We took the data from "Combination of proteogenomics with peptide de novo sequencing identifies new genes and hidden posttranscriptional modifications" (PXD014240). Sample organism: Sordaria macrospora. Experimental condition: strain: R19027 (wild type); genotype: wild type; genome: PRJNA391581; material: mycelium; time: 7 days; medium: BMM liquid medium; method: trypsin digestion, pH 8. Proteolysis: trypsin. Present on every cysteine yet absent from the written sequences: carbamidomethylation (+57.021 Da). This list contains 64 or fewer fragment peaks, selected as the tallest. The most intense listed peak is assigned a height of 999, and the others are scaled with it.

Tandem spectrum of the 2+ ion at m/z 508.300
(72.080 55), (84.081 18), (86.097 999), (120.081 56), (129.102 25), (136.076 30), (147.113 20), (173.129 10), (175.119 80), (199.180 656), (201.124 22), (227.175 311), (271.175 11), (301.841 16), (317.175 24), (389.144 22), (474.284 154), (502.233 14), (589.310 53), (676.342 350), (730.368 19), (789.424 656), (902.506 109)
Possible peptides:
1. ILISDWLR (confidence 99%)
Theoretical neutral mass: 1014.5862 Da; Intensity explained: 93%; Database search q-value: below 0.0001; Species: Sordaria macrospora; Precursor neutral mass: 1014.585 Da; Order not fixed by the main ion series: W6-L7
Interpreted peaks:
  175.119 y1
  474.284 y3
  589.310 y4
  676.342 y5
  789.424 y6
  902.506 y7
  227.175 b2
  271.175 y2-NH3
  199.180 a2
  173.129 internal IS-CO
  201.124 internal IS
  389.144 internal SDW
  502.233 internal ISDW
  86.097 L/I immonium